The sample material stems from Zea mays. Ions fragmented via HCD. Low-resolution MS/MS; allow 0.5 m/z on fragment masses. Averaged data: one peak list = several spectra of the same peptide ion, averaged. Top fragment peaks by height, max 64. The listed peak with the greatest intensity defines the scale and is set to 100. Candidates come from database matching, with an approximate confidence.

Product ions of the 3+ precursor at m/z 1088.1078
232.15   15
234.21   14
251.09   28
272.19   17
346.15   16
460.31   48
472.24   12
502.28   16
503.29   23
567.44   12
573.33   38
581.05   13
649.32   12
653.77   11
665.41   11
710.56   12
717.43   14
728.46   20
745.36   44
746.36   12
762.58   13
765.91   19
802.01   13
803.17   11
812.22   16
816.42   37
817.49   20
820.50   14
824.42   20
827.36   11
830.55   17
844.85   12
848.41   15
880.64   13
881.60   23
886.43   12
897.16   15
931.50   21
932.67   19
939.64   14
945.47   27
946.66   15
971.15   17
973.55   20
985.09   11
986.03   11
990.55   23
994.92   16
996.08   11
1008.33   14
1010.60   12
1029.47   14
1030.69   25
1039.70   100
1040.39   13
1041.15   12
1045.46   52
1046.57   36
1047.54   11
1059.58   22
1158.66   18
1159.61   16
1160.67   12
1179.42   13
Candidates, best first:
* LHGGHNDVDNTSEGGS(ph)M(ox)ANDLNDAGDINNGR	65%
* LHGGHNDVDNTS(ph)EGGSM(ox)ANDLNDAGDINNGR	25%
* LHGGHNDVDNT(ph)SEGGSM(ox)ANDLNDAGDINNGR	5%
The doubt is over which residue is modified.
Peak assignments (top candidate): {"232.15": "y2 +GR", "346.15": "y3 +N", "460.31": "y4 +N", "573.33": "y5 +I", "745.36": "y7 +GD", "816.42": "y8 +A", "931.50": "y9 +D", "1045.46": "y10 +N", "1158.66": "y11 +L", "502.28": "b5", "830.55": "b8 +NDV", "945.47": "b9 +D", "1059.58": "b10 +N", "581.05": "b11^2 +T", "717.43": "b14^2 +SEG", "820.50": "b16-18^2", "746.36": "y7 13C", "817.49": "y8 13C", "1046.57": "y10 13C"}